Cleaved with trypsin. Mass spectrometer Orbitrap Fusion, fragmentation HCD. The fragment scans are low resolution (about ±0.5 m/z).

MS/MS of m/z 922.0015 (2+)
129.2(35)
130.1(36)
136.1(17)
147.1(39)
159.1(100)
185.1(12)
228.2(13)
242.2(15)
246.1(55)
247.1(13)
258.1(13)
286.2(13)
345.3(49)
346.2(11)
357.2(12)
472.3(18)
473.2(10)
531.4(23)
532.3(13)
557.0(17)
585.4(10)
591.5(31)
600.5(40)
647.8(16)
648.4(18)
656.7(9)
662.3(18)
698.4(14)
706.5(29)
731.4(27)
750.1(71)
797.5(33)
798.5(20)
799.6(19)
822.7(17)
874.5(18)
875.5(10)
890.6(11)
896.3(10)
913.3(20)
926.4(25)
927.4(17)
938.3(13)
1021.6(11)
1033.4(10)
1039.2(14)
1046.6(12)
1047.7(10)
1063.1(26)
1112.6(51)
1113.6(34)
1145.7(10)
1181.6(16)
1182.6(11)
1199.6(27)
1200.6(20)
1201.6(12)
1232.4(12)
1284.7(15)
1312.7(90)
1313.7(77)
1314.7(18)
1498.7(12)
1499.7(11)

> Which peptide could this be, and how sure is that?
1) AERDILVEADSLWVVK, near certain, 99%

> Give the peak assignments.
147.1 y1, 246.1 y2, 345.3 y3, 531.4 y4, 731.4 y6, 1046.6 y9, 1145.7 y10, 357.2 b3, 472.3 b4, 585.4 b5, 698.4 b6, 797.5 b7, 926.4 b8, 1112.6 b10, 557.0 b10^2, 1199.6 b11, 600.5 b11^2, 1312.7 b12, 1498.7 b13, 750.1 b13^2, 129.2 y1-H2O, 130.1 y1-NH3, 228.2 y2-H2O, 1181.6 b11-H2O, 913.3 precursor-H2O^2, 159.1 immonium W, 798.5 b7 M+1, 927.4 b8 M+1, 1113.6 b10 M+1, 1200.6 b11 M+1, 1313.7 b12 M+1, 1499.7 b13 M+1

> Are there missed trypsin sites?
The count is 1, after R3.

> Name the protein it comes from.
Serine/threonine-protein kinase 38 (Stk38, Q91VJ4), residues 136 to 151.